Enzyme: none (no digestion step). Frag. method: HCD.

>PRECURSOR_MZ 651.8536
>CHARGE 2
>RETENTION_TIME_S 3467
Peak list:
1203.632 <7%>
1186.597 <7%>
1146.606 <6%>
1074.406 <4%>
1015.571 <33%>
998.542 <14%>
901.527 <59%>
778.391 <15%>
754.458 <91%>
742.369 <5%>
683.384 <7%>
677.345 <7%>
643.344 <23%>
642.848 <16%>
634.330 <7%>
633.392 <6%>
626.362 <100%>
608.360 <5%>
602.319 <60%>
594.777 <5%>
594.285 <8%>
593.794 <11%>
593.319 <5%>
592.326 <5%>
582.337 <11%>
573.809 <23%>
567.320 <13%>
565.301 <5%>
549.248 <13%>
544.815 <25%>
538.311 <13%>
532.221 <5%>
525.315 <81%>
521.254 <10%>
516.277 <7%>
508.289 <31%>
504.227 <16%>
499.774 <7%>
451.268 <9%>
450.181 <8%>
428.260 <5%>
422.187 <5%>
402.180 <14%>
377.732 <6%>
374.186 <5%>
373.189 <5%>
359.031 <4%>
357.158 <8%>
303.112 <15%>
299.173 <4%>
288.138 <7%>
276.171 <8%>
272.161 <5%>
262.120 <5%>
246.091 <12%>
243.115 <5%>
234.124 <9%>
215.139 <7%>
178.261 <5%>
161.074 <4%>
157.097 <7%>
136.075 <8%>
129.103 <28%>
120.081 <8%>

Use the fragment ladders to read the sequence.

The precursor at m/z 651.8536 with charge 2+ has a neutral mass of 1301.693 Da.

y series | from C-terminus | start H2O + H+ (19.018):
y2 215.139: +196.121 = possibly P + V (order not shown)
y3 272.161: +57.022 = G
y4 428.260: +156.099 = R
y5 525.315: +97.055 = P
y6 626.362: +101.047 = T
y7 754.458: +128.096 = K
y8 901.527: +147.069 = F
y9 1015.571: +114.044 = N
y10 1146.606: +131.035 = M
y11 1203.632: +57.026 = G
What is left from the last y ion to MH+: 99.07 = V

Starting from a proton (1.007), the b series reads from the N-terminus:
b? 157.097: +156.090 = possibly R, or G + V (order not shown)
b? 288.138: +131.041 = M
b? 402.180: +114.042 = N
b? 549.248: +147.068 = F
b? 677.345: +128.097 = K
b? 778.391: +101.046 = T

That gives VGMNFKTPRG<196.121>; these steps do not settle the rest.

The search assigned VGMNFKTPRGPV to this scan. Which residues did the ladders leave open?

196.121 Da is PV, whose residues add up to 196.121.
Calculated mass 1301.691 Da; observed 1301.693 Da.

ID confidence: almost certain
Assignments: 215.14 y2, 272.16 y3, 428.26 y4, 525.32 y5, 626.36 y6, 754.46 y7, 377.73 y7^2, 901.53 y8, 451.27 y8^2, 1015.57 y9, 508.29 y9^2, 1146.61 y10, 573.81 y10^2, 1203.63 y11, 602.32 y11^2, 157.10 b2, 288.14 b3, 402.18 b4, 549.25 b5, 677.35 b6, 778.39 b7, 516.28 b9^2, 593.32 b11^2, 998.54 y9-17, 499.77 y9-17^2, 565.30 y10-17^2, 1186.60 y11-17, 532.22 b5-17, 129.10 a2, 374.19 a4, 521.25 a5, 642.85 precursor-18^2, 643.34 precursor-17^2, 234.12 int NF-28, 246.09 int MN, 262.12 int NF, 276.17 int FK, 303.11 int GMN, 450.18 int GMNF, 120.08 immonium F